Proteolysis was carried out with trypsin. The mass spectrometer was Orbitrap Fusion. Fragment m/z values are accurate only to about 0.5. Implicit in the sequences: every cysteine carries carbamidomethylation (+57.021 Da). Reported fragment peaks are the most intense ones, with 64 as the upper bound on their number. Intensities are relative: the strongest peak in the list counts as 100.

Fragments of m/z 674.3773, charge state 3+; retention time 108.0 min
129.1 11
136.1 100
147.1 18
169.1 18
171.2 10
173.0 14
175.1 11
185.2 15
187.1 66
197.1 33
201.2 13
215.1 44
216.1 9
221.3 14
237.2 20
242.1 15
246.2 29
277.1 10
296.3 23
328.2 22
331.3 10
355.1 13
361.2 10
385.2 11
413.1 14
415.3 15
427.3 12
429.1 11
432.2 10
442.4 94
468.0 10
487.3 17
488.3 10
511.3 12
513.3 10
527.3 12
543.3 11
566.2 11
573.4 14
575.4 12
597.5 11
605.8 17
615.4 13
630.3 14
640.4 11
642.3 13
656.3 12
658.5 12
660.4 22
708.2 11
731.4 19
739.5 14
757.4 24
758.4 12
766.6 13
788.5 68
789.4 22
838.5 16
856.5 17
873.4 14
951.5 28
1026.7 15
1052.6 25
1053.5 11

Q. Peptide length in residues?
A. Its length is 19 residues.

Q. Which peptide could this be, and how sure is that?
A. TLLQMAVVLTYGASMPVVK, 99%

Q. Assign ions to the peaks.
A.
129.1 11 y1-H2O
136.1 100 immonium Y
147.1 18 y1
169.1 18 unknown
171.2 10 unknown
173.0 14 unknown
175.1 11 unknown
185.2 15 unknown
187.1 66 a2
197.1 33 b2-H2O
201.2 13 unknown
215.1 44 b2
216.1 9 unknown
221.3 14 unknown
237.2 20 unknown
242.1 15 unknown
246.2 29 y2
277.1 10 unknown
296.3 23 unknown
328.2 22 unknown
331.3 10 unknown
355.1 13 unknown
361.2 10 unknown
385.2 11 unknown
413.1 14 unknown
415.3 15 unknown
427.3 12 unknown
429.1 11 unknown
432.2 10 unknown
442.4 94 y4
468.0 10 unknown
487.3 17 unknown
488.3 10 unknown
511.3 12 unknown
513.3 10 unknown
527.3 12 unknown
543.3 11 unknown
566.2 11 unknown
573.4 14 y5
575.4 12 unknown
597.5 11 unknown
605.8 17 unknown
615.4 13 unknown
630.3 14 a6
640.4 11 unknown
642.3 13 unknown
656.3 12 unknown
658.5 12 b6
660.4 22 y6
708.2 11 unknown
731.4 19 y7
739.5 14 unknown
757.4 24 b7
758.4 12 b7 isotope
766.6 13 unknown
788.5 68 y8
789.4 22 y8 isotope
838.5 16 b8-H2O or y16-H2O++
856.5 17 b8
873.4 14 unknown
951.5 28 y9
1026.7 15 unknown
1052.6 25 y10 or b10-H2O
1053.5 11 unknown

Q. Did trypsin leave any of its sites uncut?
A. The peptide contains none.